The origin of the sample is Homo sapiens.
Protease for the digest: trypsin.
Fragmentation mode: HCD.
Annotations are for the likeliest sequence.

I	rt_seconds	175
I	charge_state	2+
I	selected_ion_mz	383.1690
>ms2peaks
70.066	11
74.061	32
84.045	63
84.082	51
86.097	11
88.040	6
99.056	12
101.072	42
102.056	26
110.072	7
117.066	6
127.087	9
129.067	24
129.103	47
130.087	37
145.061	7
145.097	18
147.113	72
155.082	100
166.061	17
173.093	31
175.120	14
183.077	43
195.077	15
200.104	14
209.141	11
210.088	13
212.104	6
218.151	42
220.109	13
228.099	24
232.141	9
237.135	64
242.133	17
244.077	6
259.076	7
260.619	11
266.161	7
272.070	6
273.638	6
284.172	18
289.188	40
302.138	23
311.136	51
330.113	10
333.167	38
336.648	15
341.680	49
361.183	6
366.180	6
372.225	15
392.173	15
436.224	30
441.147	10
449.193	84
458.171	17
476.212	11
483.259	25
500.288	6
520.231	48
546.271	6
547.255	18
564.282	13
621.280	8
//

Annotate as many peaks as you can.
mz,ion
175.12,y1
392.17,y3
449.19,y4
520.23,y5
260.62,y5^2
621.28,y6
145.06,b2
302.14,y6-18^2
228.10,b3-18
117.07,a2
74.06,imm. T

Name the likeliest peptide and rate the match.
GSTAGGC(cam)R (0.98)

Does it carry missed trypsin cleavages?
The peptide contains none.

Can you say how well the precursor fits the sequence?
With a calculated m/z of 383.1690, the error comes to -0.1 ppm.